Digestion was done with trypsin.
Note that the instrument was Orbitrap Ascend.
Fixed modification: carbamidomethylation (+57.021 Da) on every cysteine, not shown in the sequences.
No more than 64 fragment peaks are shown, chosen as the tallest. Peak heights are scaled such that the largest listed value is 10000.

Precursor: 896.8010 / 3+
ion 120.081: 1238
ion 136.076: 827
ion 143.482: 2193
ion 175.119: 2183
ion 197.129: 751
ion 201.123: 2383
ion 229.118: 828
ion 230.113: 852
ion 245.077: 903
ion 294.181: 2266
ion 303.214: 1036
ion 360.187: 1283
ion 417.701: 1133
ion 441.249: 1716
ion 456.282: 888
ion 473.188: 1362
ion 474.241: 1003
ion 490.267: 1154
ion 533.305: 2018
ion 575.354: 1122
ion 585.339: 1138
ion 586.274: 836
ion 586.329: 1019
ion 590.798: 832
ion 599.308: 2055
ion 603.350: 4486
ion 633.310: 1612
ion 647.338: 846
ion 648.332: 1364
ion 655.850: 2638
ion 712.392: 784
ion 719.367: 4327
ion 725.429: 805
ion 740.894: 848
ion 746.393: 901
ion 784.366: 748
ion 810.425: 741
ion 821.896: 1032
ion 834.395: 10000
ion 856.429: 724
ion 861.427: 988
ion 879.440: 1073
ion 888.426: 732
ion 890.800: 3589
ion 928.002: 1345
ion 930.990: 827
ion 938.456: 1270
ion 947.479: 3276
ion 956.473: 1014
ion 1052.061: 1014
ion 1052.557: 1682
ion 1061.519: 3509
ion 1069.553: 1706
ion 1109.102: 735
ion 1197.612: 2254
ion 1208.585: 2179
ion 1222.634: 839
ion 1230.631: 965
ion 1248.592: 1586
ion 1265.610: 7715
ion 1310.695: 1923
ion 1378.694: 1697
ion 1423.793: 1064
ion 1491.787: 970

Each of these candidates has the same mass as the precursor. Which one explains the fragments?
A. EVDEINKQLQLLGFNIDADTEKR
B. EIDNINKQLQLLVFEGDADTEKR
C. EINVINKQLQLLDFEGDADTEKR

It is A, EVDEINKQLQLLGFNIDADTEKR. Looking at matched b and y ions, we get 32 for A, 11 for B and 9 for C.

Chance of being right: 99%
Labelled peaks:
| m/z | ion |
|---|---|
| 175.12 | y1 |
| 303.21 | y2 |
| 533.31 | y4 |
| 648.33 | y5 |
| 719.37 | y6 |
| 360.19 | y6++ |
| 834.40 | y7 |
| 417.70 | y7++ |
| 947.48 | y8 |
| 474.24 | y8++ |
| 1061.52 | y9 |
| 1208.59 | y10 |
| 1265.61 | y11 |
| 633.31 | y11++ |
| 1378.69 | y12 |
| 1491.79 | y13 |
| 746.39 | y13++ |
| 810.43 | y14++ |
| 930.99 | y16++ |
| 1052.06 | y18++ |
| 1230.63 | y21++ |
| 229.12 | b2 |
| 473.19 | b4 |
| 586.27 | b5 |
| 956.47 | b8 |
| 1069.55 | b9 |
| 1197.61 | b10 |
| 599.31 | b10++ |
| 1310.70 | b11 |
| 655.85 | b11++ |
| 712.39 | b12++ |
| 928.00 | b16++ |
| 1248.59 | y11-NH3 |
| 938.46 | b8-H2O |
| 590.80 | b10-NH3++ |
| 647.34 | b11-NH3++ |
| 201.12 | a2 |
| 890.80 | prec-H2O+++ |
| 245.08 | int. DE |
| 120.08 | F immonium |
| 1052.56 | y18++ M+1 |